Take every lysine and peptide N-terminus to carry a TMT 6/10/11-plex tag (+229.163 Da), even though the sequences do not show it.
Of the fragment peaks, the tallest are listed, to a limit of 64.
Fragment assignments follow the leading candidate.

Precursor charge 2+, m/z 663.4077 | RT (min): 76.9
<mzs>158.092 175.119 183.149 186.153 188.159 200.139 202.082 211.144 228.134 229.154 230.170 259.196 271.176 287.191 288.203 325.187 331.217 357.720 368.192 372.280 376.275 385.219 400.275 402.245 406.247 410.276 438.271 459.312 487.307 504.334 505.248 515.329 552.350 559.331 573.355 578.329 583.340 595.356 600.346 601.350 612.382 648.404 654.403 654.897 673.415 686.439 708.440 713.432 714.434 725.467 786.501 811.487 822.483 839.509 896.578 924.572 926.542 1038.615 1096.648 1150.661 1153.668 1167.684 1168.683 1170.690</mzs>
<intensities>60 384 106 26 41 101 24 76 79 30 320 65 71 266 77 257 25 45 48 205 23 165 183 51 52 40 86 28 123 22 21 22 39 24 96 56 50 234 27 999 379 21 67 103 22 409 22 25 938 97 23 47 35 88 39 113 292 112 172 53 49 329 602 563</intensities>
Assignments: 175.119 (y1 +R), 288.203 (y2 +L), 402.245 (y3 +N), 515.329 (y4 +I), 612.382 (y5 +P), 725.467 (y6 +I), 839.509 (y7 +N), 926.542 (y8 +S), 287.191 (b1 +G), 400.275 (b2 +I), 487.307 (b3 +S), 601.350 (b4 +N), 714.434 (b5 +I), 811.487 (b6 +P), 924.572 (b7 +I), 1038.615 (b8 +N), 158.092 (y1-NH3), 271.176 (y2-NH3), 385.219 (y3-NH3), 595.356 (y5-NH3), 708.440 (y6-NH3), 822.483 (y7-NH3), 583.340 (b4-H2O), 259.196 (a1), 372.280 (a2), 459.312 (a3), 573.355 (a4), 686.439 (a5), 896.578 (a7), 654.403 (p-H2O 2+), 654.897 (p-NH3 2+), 183.149 (internal IP-CO), 200.139 (internal NI-CO), 202.082 (internal SN), 211.144 (internal IP), 228.134 (internal NI), 325.187 (internal NIP), 438.271 (internal NIPI), 230.170 (cleaved tag)
Putative peptide: GISNIPINLR (very high, 99%)
Modifications: only the fixed ones
Chemical formula: C56[13C]4H105N16[15N]O16
Monoisotopic mass: 1324.8030 Da
Precursor mass error: -1.6 ppm
Explained intensity: 74%
Order not fixed by the main ion series: none

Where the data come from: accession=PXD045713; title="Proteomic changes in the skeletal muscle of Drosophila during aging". The sample was sourced from Drosophila melanogaster. Conditions of this sample: run type: fraction series; strain: w1118; material: thorax (skeletal muscle), male; mixed conditions: age 1 week and 8 weeks; fraction: 1. The digesting enzyme was trypsin. Acquired on Orbitrap Fusion with HCD.